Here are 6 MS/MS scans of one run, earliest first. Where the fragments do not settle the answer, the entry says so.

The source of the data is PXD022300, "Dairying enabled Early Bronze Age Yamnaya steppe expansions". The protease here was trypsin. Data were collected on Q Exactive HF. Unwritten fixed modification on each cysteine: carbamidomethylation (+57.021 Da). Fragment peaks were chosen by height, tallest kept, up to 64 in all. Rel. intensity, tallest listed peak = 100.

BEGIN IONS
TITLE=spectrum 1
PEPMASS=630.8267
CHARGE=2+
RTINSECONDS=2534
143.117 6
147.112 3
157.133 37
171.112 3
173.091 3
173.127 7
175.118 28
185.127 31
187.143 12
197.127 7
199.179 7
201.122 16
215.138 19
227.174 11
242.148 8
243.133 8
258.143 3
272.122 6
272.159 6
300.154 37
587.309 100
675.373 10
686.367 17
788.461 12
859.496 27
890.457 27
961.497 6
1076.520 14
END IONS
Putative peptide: LADAGFVPVDEK
Assignment confidence: confident, 99%
Mods: none
Chemical formula: C57H89N13O19
Bonds covered: 5 of 11
Order not shown by the fragments: L1-A2, G5-F6, V7-E11
Assignments:
147.112 y1
157.133 a2
185.127 b2
197.127 int(VP)
258.143 y2-H2O
272.159 a3
300.154 b3
686.367 y6
890.457 y8
961.497 y9
1076.520 y10

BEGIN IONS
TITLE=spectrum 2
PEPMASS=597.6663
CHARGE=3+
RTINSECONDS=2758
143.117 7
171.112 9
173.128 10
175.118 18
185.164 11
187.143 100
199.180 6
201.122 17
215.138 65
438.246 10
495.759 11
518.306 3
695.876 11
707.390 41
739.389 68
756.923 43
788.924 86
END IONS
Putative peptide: TLVSSSLIDRVVAAM[Oxidation]GR
Assignment confidence: probable, 90%
Mods: oxidation on M15
Chemical formula: C75H135N23O25S
Bonds covered: 6 of 16
Order not shown by the fragments: T1-L2, S5-I8, R10-G16
Assignments:
143.117 int(VA-CO)
171.112 int(VA)
173.128 int(SL-CO)
175.118 y1
187.143 a2
201.122 int(SL)
215.138 b2
438.246 y8²⁺
495.759 y9²⁺
695.876 y13²⁺
707.390 y14-CH4SO²⁺
739.389 y14²⁺
756.923 y15-CH4SO²⁺
788.924 y15²⁺

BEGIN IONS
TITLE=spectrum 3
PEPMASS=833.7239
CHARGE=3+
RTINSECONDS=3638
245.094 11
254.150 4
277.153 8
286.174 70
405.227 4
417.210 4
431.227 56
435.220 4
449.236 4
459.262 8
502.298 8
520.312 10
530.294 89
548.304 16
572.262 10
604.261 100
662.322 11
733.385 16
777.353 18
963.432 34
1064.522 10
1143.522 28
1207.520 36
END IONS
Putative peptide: TAAKDFVTTEVEPM[Oxidation]WDAADVMR
Assignment confidence: probable, 90%
Mods: oxidation on M14
Chemical formula: C108H167N27O37S2
Bonds covered: 7 of 21
Order not shown by the fragments: T1-V7, T8-E10, V11-E12, P13-M14, A17-D19, V20-R22
Assignments:
245.094 int(PM[Oxidation])
405.227 y3
449.236 int(FVTT)
572.262 y10-CH4SO²⁺
604.261 y10²⁺
662.322 y6
733.385 b7
777.353 y7
963.432 y8
1064.522 b10
1143.522 y10-CH4SO
1207.520 y10

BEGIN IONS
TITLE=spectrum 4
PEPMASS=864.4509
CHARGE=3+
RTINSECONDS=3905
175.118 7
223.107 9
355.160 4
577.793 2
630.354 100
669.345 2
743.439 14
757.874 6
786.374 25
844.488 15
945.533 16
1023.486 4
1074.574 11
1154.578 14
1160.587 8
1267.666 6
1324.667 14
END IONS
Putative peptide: SFAEHLTPGTLISYETTLPVGTTR
Assignment confidence: probable, 90%
Mods: none
Chemical formula: C116H183N29O38
Bonds covered: 9 of 23
Order not shown by the fragments: S1-T7, P8-L11, S13-Y14, P19-T23
Assignments:
175.118 y1
577.793 b11²⁺
630.354 y6
743.439 y7
786.374 b7
844.488 y8
945.533 y9
1023.486 b10-H2O
1074.574 y10
1154.578 b11
1267.666 b12
1324.667 y12

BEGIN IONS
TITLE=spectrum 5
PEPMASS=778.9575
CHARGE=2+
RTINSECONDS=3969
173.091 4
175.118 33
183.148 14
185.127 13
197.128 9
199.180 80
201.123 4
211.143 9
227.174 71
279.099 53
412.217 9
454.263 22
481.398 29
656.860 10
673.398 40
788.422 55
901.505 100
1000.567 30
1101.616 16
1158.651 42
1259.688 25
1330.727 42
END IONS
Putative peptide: LIATGTVLDSIVQAR
Assignment confidence: possible, 50%
Also possible: LIATGTVLDSLVQAR - possible, 50%
Assignments, assuming the first:
173.091 int(AT)
175.118 y1
185.127 int(IA)
199.180 a2
201.123 int(TV)
227.174 b2
656.860 y13-H2O²⁺
673.398 y6
788.422 y7
901.505 y8
1000.567 y9
1101.616 y10
1158.651 y11
1259.688 y12
1330.727 y13

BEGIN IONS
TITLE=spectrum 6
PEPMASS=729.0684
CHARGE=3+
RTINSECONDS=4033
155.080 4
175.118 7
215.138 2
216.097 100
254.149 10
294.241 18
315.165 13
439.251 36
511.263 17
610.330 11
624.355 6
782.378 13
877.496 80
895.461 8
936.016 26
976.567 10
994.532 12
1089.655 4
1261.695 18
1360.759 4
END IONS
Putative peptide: TNVPGVWAVGDIVPGVQLAHR
Assignment confidence: probable, 90%
Mods: none
Chemical formula: C99H157N29O27
Bonds covered: 9 of 20
Order not shown by the fragments: T1-N2, P4-A8, G10-D11, P14-V16, Q17-H20
Assignments:
155.080 int(PG)
175.118 y1
216.097 b2
254.149 int(VPG)
315.165 b3
439.251 y8²⁺
511.263 int(PGVWA)
610.330 int(PGVWAV)
624.355 y5
877.496 y8
936.016 y18²⁺
976.567 y9
1089.655 y10
1261.695 y12
1360.759 y13